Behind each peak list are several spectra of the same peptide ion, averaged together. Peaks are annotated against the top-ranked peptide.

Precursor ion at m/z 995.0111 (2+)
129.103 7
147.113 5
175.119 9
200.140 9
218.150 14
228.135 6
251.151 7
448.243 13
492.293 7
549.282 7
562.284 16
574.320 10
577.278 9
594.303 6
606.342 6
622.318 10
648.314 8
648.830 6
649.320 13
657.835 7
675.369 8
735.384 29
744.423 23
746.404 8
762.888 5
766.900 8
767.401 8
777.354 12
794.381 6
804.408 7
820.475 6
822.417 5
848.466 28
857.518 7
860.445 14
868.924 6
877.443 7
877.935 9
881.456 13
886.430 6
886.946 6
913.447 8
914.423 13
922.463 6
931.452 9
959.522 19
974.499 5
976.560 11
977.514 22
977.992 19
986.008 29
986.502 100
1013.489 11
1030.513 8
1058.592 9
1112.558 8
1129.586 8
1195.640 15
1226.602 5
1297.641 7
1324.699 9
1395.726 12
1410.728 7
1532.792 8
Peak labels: 147.11 y1, 218.15 y2, 448.24 y4, 562.28 y5, 675.37 y6, 746.40 y7, 860.45 y8, 959.52 y9, 1058.59 y10, 1195.64 y11, 1324.70 y12, 1395.73 y13, 1532.79 y14, 766.90 y14++, 881.46 y16++, 228.14 b2, 594.30 b5, 794.38 b7, 931.45 b8, 1030.51 b9, 1129.59 b10, 622.32 b11++, 657.84 b12++, 886.43 b16++, 129.10 y1-H2O, 822.42 y15-NH3++, 922.46 y17-NH3++, 577.28 b5-NH3, 648.31 b6-NH3, 777.35 b7-NH3, 913.45 b8-H2O, 914.42 b8-NH3, 1013.49 b9-NH3, 1112.56 b10-NH3, 1226.60 b11-NH3, 1297.64 b12-NH3, 648.83 b12-H2O++, 649.32 b12-NH3++, 1410.73 b13-NH3, 762.89 b14-NH3++, 877.44 b16-H2O++, 877.94 b16-NH3++, 200.14 a2, 986.01 precursor-H2O++, 986.50 precursor-NH3++, 767.40 y14++ M+1, 886.95 b16++ M+1
Rank 1: QVTQHAEHVVNALNTEAK
Conf.: 99%
Elemental formula: C84H137N27O29
Bonds covered: 14 of 17
Protein: L-arabinose isomerase (araA, P08202)
Species: Escherichia coli

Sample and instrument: The specimen is from Escherichia coli. These are HCD spectra.